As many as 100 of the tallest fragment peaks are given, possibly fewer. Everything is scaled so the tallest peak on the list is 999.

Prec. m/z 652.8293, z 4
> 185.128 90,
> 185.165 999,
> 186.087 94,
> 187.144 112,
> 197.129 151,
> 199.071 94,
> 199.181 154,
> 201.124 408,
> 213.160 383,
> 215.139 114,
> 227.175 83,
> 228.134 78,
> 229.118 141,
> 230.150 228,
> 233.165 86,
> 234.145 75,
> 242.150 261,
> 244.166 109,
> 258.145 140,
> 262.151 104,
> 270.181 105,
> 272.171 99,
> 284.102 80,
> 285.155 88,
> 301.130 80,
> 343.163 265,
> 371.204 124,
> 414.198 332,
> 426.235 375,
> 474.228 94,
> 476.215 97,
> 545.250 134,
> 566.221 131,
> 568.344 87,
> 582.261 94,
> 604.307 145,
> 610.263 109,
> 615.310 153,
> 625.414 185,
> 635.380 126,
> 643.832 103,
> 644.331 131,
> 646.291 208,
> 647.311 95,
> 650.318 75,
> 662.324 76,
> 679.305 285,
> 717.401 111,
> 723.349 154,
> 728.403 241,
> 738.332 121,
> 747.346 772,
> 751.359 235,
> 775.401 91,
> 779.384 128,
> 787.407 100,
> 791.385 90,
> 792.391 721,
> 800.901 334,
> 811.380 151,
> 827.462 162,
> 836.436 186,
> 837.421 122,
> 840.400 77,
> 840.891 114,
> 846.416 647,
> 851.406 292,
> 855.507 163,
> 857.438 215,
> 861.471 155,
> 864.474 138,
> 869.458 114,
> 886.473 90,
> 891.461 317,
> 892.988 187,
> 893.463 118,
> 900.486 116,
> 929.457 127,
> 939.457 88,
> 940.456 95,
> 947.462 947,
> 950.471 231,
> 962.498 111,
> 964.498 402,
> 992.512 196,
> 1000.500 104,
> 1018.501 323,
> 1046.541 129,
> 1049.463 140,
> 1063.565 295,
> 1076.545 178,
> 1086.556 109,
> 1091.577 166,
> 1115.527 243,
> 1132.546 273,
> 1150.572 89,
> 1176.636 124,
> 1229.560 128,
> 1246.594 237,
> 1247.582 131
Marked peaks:
  185.165 a2
  213.160 b2
  228.134 int VGA
  234.145 y2
  270.181 b3
  371.204 y3
  474.228 y8++
  476.215 int VTTC(+71.04)
  545.250 y4
  610.263 int PM(+15.99)HDL
  646.291 y5
  723.349 int PM(+15.99)HDLL
  747.346 y6
  787.407 b14-NH3++
  792.391 b21+++
  846.416 y7
  886.473 y15++
  929.457 y8-H2O
  947.462 y8
  950.471 b9
  1000.500 y9-H2O
  1018.501 y9
  1063.565 b10
  1115.527 y10-NH3
  1132.546 y10
  1176.636 b11
  1229.560 y11-NH3
  1246.594 y11
Best match: IVGAPM(+15.99)HDLLLWNNATVTTC(+71.04)HSK
Estimated probability: 0.85
Other candidates: something else, probability 0.15
PTMs: oxidation on M6 and propionamide on C20
Calculated mass: 2607.2938 Da
Precursor error: -2.2 ppm
Share of listed intensity explained: 41%
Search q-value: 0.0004
Protein match: C-1-tetrahydrofolate synthase, cytoplasmic (MTHFD1, P11586)
Precursor neutral mass: 2607.288 Da
Residues whose order the peaks leave open: I1-V2, A4-D8, S22-K23

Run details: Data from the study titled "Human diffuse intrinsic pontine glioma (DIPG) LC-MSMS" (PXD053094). The sample was prepared from Homo sapiens. Conditions of this sample: material: anti-Flag immunoprecipitate from whole-cell lysate; extract: Flag affinity pull-down, SDS-PAGE gel bands. Digestion of the proteins employed trypsin. Mass spectrometer: Q Exactive HF. Fragmentation method: HCD.